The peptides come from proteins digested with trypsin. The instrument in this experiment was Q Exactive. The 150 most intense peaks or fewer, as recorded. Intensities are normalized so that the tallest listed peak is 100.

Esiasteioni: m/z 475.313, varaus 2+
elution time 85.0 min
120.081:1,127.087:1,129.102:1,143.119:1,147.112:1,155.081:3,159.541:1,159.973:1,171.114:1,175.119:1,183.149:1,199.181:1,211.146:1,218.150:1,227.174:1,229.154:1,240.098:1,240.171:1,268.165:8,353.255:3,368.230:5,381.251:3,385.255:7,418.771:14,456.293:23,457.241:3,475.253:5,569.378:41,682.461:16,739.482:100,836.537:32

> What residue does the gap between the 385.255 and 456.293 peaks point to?
Here the gap is 71.038, a match for alanine (A) with its residue mass of 71.037.

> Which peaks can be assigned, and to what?
175.119 [y1] | 385.255 [y3] | 456.293 [y4] | 569.378 [y5] | 682.461 [y6] | 739.482 [y7] | 836.537 [y8] | 418.771 [y8^2] | 211.146 [b2] | 268.165 [b3] | 381.251 [b4] | 368.230 [y3-NH3] | 183.149 [a2] | 240.171 [a3] | 353.255 [a4] | 127.087 [internal-PG-CO] | 143.119 [internal-GL-CO] | 155.081 [internal-PG] | 171.114 [internal-GL] | 199.181 [internal-LL-CO] | 227.174 [internal-LL]

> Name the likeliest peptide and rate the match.
LPGLLAPLR
ID confidence: confident

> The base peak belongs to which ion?
The annotation at m/z 739.482 is y7, which stands for the last 7 residues (GLLAPLR), charge 1+.

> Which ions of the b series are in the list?
b2, b3 and b4.

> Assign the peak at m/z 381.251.
That peak, m/z 381.251, is b4: the first 4 residues (LPGL), charge 1+.